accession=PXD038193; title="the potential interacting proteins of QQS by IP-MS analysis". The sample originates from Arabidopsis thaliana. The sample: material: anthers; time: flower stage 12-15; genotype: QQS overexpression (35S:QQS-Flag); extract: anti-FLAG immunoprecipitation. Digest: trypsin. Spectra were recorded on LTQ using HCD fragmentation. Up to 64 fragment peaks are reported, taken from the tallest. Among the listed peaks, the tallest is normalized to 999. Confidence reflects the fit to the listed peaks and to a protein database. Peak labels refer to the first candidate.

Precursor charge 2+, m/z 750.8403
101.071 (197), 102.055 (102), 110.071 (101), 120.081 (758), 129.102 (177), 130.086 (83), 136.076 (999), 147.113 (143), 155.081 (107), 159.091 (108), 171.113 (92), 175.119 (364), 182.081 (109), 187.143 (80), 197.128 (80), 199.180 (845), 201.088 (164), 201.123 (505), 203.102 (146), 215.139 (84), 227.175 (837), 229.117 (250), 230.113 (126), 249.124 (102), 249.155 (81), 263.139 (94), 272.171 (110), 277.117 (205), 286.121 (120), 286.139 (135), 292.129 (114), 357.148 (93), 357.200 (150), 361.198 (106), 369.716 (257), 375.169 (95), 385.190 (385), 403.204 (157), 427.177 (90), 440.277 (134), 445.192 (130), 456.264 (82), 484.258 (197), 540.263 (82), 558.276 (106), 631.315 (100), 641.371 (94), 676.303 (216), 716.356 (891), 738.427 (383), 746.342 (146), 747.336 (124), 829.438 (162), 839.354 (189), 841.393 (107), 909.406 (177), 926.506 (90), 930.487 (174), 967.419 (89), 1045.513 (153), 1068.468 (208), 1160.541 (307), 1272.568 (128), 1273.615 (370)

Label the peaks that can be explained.
101.071 is immonium Q, 102.055 is immonium E, 120.081 is immonium F, 136.076 is immonium Y, 159.091 is immonium W, 175.119 is y1, 201.123 is a2, 229.117 is b2, 286.139 is b3, 361.198 is y2, 676.303 is y5, 839.354 is y6, 967.419 is y7, 1068.468 is y8, 1272.568 is y10

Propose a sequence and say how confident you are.
#1 DIGFTQYGEEWR	99%

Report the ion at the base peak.
Ion immonium Y is the peak at m/z 136.076: the immonium ion of tyrosine.

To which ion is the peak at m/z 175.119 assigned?
The peak at m/z 175.119 belongs to y1, i.e. the last residue (R), charge 1+.